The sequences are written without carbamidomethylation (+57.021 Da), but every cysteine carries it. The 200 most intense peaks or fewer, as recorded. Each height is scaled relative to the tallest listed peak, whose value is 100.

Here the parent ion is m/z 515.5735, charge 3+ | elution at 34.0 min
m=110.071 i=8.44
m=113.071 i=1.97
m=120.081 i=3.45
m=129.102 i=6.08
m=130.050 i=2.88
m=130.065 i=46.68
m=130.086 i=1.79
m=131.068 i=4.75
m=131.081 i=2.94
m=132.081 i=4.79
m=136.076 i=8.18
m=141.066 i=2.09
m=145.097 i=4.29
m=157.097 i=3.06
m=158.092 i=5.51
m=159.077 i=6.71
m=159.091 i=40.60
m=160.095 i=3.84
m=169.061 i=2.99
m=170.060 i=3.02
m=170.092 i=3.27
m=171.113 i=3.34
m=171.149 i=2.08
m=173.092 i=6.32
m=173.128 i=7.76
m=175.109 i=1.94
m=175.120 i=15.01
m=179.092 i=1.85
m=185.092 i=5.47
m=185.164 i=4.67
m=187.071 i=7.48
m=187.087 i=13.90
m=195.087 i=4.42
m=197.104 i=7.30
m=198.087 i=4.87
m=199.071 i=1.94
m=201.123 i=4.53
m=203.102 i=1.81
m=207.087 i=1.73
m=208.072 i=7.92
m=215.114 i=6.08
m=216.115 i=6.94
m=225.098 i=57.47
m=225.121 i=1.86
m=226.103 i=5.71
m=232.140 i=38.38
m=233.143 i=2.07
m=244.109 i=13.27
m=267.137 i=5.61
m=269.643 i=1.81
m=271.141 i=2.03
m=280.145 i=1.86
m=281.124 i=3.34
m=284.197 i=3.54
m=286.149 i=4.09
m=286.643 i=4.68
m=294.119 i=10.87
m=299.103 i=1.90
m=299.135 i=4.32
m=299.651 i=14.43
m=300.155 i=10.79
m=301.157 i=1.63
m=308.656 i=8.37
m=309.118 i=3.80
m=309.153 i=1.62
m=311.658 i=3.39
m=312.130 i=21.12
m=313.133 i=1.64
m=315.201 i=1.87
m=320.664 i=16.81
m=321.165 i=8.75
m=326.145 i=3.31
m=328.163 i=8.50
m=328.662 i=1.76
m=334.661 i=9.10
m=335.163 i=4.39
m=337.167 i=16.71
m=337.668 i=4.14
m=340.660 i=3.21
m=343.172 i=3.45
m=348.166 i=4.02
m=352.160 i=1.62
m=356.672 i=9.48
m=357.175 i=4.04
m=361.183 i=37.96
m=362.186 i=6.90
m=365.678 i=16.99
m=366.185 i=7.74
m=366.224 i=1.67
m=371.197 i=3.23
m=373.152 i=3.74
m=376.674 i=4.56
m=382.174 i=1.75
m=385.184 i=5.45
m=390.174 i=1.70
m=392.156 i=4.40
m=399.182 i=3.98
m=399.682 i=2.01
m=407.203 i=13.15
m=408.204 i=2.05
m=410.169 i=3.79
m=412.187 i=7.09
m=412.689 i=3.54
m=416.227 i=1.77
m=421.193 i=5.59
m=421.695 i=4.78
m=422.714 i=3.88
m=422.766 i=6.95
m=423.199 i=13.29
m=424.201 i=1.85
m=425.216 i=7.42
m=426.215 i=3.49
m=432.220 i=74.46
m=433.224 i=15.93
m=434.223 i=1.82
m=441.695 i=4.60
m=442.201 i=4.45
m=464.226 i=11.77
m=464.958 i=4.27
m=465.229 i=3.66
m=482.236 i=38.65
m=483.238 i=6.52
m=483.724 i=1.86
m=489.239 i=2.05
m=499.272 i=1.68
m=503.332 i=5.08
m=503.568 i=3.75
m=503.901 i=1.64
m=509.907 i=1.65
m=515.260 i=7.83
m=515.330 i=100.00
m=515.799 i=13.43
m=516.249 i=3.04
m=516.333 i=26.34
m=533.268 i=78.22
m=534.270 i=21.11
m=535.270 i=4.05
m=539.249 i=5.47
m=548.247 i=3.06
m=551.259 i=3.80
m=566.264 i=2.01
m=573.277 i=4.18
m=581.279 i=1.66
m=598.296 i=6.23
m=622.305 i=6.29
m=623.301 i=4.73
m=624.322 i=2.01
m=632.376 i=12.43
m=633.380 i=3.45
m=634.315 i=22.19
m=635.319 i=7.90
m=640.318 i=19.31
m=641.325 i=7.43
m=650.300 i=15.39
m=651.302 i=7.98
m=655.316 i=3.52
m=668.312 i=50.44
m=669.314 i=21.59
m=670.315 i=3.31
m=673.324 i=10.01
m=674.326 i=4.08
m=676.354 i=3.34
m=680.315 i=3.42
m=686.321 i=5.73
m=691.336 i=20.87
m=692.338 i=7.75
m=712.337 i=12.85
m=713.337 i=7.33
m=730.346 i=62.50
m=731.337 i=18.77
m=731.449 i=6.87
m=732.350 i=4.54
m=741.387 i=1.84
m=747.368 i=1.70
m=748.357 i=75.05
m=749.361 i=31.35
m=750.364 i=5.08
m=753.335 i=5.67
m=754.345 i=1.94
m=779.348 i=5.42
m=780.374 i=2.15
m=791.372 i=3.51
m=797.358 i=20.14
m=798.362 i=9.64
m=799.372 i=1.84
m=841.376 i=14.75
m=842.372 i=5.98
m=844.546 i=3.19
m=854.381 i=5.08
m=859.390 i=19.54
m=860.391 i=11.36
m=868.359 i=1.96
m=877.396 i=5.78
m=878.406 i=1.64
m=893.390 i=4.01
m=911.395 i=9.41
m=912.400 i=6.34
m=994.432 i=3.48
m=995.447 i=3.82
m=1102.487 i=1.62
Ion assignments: 533.27 y5, 748.36 y8, 432.22 y4, 730.35 y8-H2O, 225.10 b2, 668.31 b6, 159.09 Imm-W, 482.24 b5, 232.14 y2, 361.18 y3, 749.36 y8 isotope, 634.32 y6, 669.31 b6 isotope, 312.13 b3, 534.27 y5 isotope, 691.34 y7, 797.36 b7, 859.39 y9-H2O, 640.32 a6, 731.34 y8-NH3, 365.68 y8-H2O 2+, 337.17 y7-H2O 2+, 433.22 y4 isotope, 650.30 b6-H2O, 175.12 y1, 244.11 GW internal, 407.20 b4-H2O, 464.23 b5-H2O, 860.39 y9-H2O isotope, 294.12 b3-H2O, 673.32 y7-H2O, 798.36 b7 isotope, 911.40 b9, 334.66 b6 2+, 110.07 Imm-H, 308.66 y6-H2O 2+, 651.30 b6-H2O isotope, 635.32 y6 isotope, 173.13 SL-CO internal, 692.34 y7 isotope, 187.07 EG internal, 641.33 a6 isotope, 425.22 b4, 197.10 a2, 216.12 GW-CO internal, 362.19 y3 isotope, 159.08 GT internal, 483.24 b5 isotope, 912.40 b9 isotope, 173.09 TA internal, 215.11 y2-NH3, 877.40 y9, 226.10 b2 isotope, 267.14 y5 2+, 158.09 y1-NH3, 185.09 TT-H2O internal, 779.35 b7-H2O, 750.36 y8 2nd isotope, 854.38 b8, 201.12 SL internal, 335.16 b6 2+ isotope, 145.10 TA-CO internal, 337.67 y7-H2O 2+ isotope, 674.33 y7-H2O isotope, 535.27 y5 2nd isotope, 893.39 b9-H2O, 399.18 b7 2+, 160.10 Imm-W isotope, 373.15 GWE internal, 465.23 b5-H2O isotope, 426.22 b4 isotope, 994.43 b10-H2O, 343.17 y3-H2O, 171.11 LG internal, 670.32 b6 2nd isotope, 548.25 b11-H2O 2+, 169.06 EG-H2O internal, 131.08 GT-CO internal, 141.07 GT-H2O internal, 233.14 y2 isotope, 408.20 b4-H2O isotope, 399.68 b7 2+ isotope, 175.11 TT-CO internal, 799.37 b7 2nd isotope, 434.22 y4 2nd isotope, 203.10 TT internal, 207.09 b2-H2O, 390.17 b7-H2O 2+, 313.13 b3 isotope, 878.41 y9 isotope, 1102.49 y11-H2O
Likeliest peptide: SHSLGWEGGTTAEGR
P(correct): 0.99
Elemental formula: C64H97N21O24
Calculated mass: 1543.7015 Da
Source protein: Coiled-coil domain-containing protein 107 (CCDC107, Q8WV48)
Position in protein: 262-276
Taxon: Homo sapiens
Stretches of unproven order: S1-H2

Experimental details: organism=Homo sapiens. Which fragmentation method? HCD.